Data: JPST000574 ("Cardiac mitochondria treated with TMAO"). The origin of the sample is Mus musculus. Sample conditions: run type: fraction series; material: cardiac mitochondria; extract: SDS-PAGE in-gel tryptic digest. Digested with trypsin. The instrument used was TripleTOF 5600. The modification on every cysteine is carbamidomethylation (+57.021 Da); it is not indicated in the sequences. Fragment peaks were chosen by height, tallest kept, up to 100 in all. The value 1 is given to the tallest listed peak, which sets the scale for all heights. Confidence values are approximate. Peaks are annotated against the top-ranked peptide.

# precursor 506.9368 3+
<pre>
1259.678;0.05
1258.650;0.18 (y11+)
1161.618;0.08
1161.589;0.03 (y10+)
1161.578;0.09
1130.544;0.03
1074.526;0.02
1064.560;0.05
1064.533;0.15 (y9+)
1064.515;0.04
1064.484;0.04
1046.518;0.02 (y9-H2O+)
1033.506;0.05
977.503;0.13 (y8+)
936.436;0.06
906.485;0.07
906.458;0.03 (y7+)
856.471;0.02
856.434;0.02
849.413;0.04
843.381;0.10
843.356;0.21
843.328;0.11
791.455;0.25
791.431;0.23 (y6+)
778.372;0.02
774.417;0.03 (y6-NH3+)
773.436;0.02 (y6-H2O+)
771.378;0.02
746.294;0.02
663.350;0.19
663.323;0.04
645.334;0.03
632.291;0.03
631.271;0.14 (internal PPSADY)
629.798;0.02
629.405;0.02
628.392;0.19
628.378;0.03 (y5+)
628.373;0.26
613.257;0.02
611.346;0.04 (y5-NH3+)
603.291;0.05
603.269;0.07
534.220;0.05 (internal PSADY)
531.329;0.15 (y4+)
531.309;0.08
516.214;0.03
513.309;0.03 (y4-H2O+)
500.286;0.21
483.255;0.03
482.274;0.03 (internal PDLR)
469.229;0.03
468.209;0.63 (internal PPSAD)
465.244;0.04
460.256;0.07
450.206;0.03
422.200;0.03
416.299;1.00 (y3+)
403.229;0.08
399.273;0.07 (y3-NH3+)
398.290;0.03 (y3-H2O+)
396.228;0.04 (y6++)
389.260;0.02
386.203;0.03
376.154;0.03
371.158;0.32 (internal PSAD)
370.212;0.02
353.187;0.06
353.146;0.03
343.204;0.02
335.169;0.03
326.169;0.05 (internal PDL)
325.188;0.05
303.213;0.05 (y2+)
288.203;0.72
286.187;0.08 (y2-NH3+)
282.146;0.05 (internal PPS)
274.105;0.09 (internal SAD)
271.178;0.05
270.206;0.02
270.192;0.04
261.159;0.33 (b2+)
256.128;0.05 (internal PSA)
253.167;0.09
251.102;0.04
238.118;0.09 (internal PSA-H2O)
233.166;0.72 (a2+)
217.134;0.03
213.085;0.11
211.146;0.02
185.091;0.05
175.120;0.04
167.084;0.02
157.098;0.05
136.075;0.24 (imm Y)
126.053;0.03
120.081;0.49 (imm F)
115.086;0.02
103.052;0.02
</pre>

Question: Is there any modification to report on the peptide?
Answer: No modifications to list.

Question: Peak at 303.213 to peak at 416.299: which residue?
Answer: A difference of 113.086 is observed; it matches leucine or isoleucine (L/I), residue mass 113.084.

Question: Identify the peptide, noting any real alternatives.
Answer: LFPPSADYPDLRK (confidence 0.99)

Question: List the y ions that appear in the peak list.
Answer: y2, y3, y4, y5, y6, y7, y8, y9, y10 and y11.

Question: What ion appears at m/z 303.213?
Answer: It is y2+ at m/z 303.213: the last 2 residues (RK), charge 1+.

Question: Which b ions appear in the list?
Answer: b2.